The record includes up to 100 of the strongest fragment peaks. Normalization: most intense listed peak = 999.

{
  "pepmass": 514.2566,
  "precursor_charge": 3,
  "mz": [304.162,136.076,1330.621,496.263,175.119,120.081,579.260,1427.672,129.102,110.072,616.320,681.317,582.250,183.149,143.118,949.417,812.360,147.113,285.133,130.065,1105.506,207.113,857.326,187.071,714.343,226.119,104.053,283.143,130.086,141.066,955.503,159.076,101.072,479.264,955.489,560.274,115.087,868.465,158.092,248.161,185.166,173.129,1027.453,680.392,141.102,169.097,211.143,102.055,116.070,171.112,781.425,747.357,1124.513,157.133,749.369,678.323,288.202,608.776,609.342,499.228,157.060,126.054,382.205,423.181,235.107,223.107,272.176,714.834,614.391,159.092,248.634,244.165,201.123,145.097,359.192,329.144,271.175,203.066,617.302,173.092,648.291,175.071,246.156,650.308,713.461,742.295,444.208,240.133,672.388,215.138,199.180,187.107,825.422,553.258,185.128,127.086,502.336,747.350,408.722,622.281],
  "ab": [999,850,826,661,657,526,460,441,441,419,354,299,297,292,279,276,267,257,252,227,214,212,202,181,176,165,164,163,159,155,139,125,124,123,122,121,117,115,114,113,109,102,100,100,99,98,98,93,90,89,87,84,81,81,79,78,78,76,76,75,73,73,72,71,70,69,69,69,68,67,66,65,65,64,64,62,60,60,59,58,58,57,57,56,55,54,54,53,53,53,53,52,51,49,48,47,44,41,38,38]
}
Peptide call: IPPQGVHMVYDER
ID confidence: firm, 99%
Other contenders: n/a
Precursor error: -1.6 ppm
Share of listed intensity explained: 47%
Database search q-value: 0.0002
Protein match: Heterogeneous nuclear ribonucleoprotein H/F, putative (28H13.290, Q586X0)
Protein positions: 411-423
Order taken from the database: P3-Q4, G5-V6, Y10-D11
Fragment matches: Imm-Q (101.072), Imm-E (102.055), Imm-M (104.053), Imm-H (110.072), Imm-Y (136.076), y(1)-NH3 (158.092), y(1) (175.119), a(2) (183.149), b(2) (211.143), int(PQ) (226.119), y(2) (304.162), int(PQGV) (382.205), y(11)³⁺ (444.208), int(PPQGV) (479.264), y(9)²⁺ (553.258), y(4) (582.250), y(10)-NH3²⁺ (608.776), int(PPQGVH) (616.320), int(PQGVHM) (650.308), y(5) (681.317), y(12)²⁺ (714.343), y(6) (812.360), y(7) (949.417), y(9) (1105.506), y(11) (1330.621), y(12) (1427.672)

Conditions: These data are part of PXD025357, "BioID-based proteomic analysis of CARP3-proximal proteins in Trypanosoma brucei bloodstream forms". The specimen is from Trypanosoma brucei. Protein digestion was performed with trypsin. Spectrometer: Q Exactive. These are deconvoluted peaks, so an ion of higher charge, the precursor included, can appear at its 1+ m/z.